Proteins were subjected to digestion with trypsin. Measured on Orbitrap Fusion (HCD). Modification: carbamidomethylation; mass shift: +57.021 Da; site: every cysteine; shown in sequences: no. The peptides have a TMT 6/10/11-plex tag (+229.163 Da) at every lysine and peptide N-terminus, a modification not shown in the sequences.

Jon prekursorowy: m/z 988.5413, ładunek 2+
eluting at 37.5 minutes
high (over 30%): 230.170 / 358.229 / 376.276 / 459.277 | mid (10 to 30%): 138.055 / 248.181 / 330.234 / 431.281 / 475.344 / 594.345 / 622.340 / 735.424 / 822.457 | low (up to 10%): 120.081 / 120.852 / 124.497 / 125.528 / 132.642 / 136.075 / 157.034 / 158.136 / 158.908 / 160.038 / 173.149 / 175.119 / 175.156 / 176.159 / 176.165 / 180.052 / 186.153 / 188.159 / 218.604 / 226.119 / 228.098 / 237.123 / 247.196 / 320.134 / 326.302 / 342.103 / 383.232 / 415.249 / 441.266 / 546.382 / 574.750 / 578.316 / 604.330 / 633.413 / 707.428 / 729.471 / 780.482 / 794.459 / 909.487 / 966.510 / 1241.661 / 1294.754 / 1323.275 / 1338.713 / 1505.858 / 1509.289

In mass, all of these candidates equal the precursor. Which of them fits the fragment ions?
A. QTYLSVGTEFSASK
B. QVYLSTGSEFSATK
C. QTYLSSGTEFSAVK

Option: C; peptide: QTYLSSGTEFSAVK. b and y ions matched: 7 for A, 2 for B and 13 for C.

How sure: 0.99
Assigned peaks:
immonium F	120.08
immonium Y	136.08
intact tag	230.17
a1	330.23
b1	358.23
y1	376.28
a2	431.28
b2-H2O	441.27
b2	459.28
y2	475.34
y3	546.38
a3	594.35
b3-H2O	604.33
b3	622.34
y4	633.41
a4	707.43
b4	735.42
y5	780.48
a5	794.46
b5	822.46
b6	909.49
b7	966.51
y10	1241.66